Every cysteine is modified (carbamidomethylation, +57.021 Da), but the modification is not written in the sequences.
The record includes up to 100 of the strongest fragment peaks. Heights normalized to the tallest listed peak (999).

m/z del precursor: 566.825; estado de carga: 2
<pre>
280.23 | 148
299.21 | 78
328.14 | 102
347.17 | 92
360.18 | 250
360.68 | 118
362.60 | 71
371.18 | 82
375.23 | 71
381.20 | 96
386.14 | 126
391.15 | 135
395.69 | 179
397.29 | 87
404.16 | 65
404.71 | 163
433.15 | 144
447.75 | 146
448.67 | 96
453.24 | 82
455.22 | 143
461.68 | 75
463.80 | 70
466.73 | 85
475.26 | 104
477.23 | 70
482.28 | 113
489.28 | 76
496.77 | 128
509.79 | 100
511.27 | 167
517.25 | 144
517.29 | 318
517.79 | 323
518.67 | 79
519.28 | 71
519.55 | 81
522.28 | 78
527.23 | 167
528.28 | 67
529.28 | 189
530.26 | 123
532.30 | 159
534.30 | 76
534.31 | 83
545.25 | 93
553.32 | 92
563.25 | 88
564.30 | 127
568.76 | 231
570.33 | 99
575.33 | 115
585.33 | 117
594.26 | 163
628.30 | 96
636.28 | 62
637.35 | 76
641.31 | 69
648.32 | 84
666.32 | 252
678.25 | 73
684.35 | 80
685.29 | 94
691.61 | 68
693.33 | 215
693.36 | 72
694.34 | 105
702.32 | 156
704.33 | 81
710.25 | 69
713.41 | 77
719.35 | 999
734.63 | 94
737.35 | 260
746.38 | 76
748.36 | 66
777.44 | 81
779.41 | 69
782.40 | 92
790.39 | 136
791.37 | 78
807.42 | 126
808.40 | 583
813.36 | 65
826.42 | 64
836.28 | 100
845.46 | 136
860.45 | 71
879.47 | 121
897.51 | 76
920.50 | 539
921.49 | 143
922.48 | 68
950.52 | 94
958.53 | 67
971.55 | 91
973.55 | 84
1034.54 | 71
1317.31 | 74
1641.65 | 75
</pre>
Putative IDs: no confident match
Precursor neutral mass: 1131.635 Da

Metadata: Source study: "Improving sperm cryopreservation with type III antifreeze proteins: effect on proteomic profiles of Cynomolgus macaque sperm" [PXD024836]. Washed sperm were sonicated in lysis buffer, and protein was quantified by BCA and digested with trypsin. Peptides were separated on a 25 cm C18 column with a nanoElute UHPLC and analysed label-free on a timsTOF Pro in PASEF mode. Recorded for this sample: organism: Macaca fascicularis; material: sperm. Digest: trypsin. Instrument used: timsTOF Pro.